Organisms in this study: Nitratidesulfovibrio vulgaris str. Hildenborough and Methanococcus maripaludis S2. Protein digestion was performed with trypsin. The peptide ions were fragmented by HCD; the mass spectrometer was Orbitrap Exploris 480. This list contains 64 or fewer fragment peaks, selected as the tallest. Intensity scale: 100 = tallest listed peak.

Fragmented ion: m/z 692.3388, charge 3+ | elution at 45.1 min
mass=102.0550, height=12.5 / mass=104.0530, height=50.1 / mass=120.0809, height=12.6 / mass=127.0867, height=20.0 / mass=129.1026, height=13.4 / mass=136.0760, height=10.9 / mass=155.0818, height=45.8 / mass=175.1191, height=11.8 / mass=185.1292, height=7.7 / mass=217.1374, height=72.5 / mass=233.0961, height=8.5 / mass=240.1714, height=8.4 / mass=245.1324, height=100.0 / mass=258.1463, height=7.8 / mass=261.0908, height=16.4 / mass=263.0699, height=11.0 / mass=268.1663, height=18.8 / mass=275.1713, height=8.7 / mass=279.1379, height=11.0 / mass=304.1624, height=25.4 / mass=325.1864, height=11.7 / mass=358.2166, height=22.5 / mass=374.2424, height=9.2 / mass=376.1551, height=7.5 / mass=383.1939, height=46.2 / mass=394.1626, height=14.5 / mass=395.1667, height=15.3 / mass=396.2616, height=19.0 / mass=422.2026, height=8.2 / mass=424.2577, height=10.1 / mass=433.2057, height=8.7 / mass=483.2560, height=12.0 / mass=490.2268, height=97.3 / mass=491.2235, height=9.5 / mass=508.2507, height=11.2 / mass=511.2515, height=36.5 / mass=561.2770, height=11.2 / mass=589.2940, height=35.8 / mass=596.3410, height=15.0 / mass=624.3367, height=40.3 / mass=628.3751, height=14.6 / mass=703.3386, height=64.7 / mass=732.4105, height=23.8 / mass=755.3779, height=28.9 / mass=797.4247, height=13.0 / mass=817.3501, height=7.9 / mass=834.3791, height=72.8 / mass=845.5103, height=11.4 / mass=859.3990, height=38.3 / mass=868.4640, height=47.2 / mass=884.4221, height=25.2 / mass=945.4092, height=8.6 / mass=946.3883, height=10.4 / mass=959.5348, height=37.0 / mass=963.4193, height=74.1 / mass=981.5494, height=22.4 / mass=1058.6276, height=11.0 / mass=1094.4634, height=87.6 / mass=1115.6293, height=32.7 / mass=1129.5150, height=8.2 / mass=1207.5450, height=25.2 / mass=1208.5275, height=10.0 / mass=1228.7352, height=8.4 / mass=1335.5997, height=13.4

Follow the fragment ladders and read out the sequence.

The neutral mass of the precursor (m/z 692.3388, 3+) is 2073.995 Da.

y ions: C-terminus first, starting mass water plus a proton (19.018):
y1 175.1191: +156.1013 = R
y2 304.1624: +129.0433 = E
y3 433.2057: +129.0433 = E
y4 490.2268: +57.0211 = G
y5 589.2940: +99.0672 = V
y6 703.3386: +114.0446 = N
y7 834.3791: +131.0405 = M
y8 963.4193: +129.0402 = E
y9 1094.4634: +131.0441 = M
y10 1207.5450: +113.0816 = L/I
y? 1335.5997: +128.0547 = a gap, perhaps Q, or A + G
Delta mass, final y ion to intact peptide (MH+): 739.40 = an unread stretch

From the N-terminus, the b series, with one proton (1.007) as its origin:
b2 245.1324: +244.1251 = a gap, perhaps F + P, or L/I + M
b3 358.2166: +113.0842 = L/I
b? 797.4247: +439.2081 = an unread stretch
b? 868.4640: +71.0393 = A
b? 981.5494: +113.0854 = L/I

Between the cleavages of b 358.2166 and y 1335.5997, by the precursor mass: 382.19 = an unread stretch
Between the cleavages of b 797.4247 and y 1335.5997, by the precursor mass: 57.02 = G

These singly charged ions give only part of the sequence: (244.1251 Da)L(382.19 Da)GALMEMNVGEER. L stands for leucine or isoleucine, which have the same mass.

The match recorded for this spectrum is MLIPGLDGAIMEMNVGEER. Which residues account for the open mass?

244.1251: ML, 244.125 by calculation
382.19: PGLD, 382.185 by calculation
Calculated mass 2073.990 Da; observed 2073.995 Da.

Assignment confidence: 99%
Assigned peaks:
245.1324  b2
490.2268  y4
1094.4634  y9
963.4193  y8
834.3791  y7
217.1374  a2
703.3386  y6
104.0530  imm M
868.4640  b9
383.1939  internal PGLD
155.0818  internal PG
859.3990  y16++
511.2515  internal PGLDGA
589.2940  y5
304.1624  y2
1207.5450  y10
358.2166  b3
981.5494  b10
127.0867  internal PG-CO
268.1663  internal IPG
261.0908  internal ME
1335.5997  y12
797.4247  b8
102.0550  imm E
175.1191  y1
946.3883  y8-NH3
433.2057  y3
945.4092  y8-H2O
233.0961  internal ME-CO
817.3501  y7-NH3
185.1292  internal AI